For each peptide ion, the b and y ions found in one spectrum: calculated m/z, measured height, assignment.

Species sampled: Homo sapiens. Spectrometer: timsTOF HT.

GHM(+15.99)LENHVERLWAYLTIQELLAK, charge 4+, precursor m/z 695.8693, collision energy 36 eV
331.234 52 y3
342.123 34 b3
573.361 47 y5
610.285 54 b10 2+
666.828 75 b11 2+
698.293 57 b6
701.419 38 y6
795.386 77 b13 2+
814.503 32 y7
835.352 34 b7
876.917 59 b14 2+
915.551 28 y8
1040.525 78 b17 2+
1104.555 100 b18 2+

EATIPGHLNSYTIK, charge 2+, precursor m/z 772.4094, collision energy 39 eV
201.087 18 b2
302.135 73 b3
361.245 17 y3
415.219 10 b4
524.308 32 y4
611.340 29 y5
706.352 20 b7
725.383 22 y6
819.436 12 b8
838.467 49 y7
933.479 13 b9
975.526 12 y8
1020.511 17 b10
1032.547 16 y9
1129.600 100 y10
1183.574 7 b11
1242.684 7 y11
1284.622 11 b12
1343.732 10 y12
1397.706 8 b13

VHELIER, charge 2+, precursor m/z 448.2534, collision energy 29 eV
237.135 10 b2
304.162 7 y2
366.177 5 b3
417.246 8 y3
479.261 4 b4
530.330 50 y4
592.345 6 b5
659.372 100 y5
721.388 6 b6
796.431 15 y6

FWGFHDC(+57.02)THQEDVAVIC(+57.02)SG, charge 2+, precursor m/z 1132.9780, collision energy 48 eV
323.102 29 y3
334.155 100 b2
391.176 45 b3
436.186 44 y4
535.254 46 y5
606.292 39 y6
790.331 41 b6
1077.488 24 y10
1475.625 37 y13

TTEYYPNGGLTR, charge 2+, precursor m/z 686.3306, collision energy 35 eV
276.167 11 y2
332.145 13 b3
446.272 24 y4
495.209 34 b4
503.294 15 y5
617.337 15 y6
658.272 12 b5
714.389 100 y7
877.453 31 y8
1040.516 14 y9
1169.559 19 y10

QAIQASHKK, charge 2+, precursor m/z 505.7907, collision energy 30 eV
313.187 49 b3
412.267 36 y3
499.299 34 y4
570.336 89 y5
698.394 100 y6
811.478 51 y7
882.516 43 y8

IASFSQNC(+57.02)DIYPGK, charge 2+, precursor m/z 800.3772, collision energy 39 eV
272.160 31 b3
301.187 100 y3
419.229 20 b4
464.250 56 y4
577.334 42 y5
634.320 39 b6
692.361 26 y6
748.362 22 b7
852.392 35 y7
908.393 22 b8
966.435 27 y8
1023.420 13 b9
1094.494 19 y9
1136.504 13 b10
1181.526 12 y10
1328.594 13 y11
1415.626 15 y12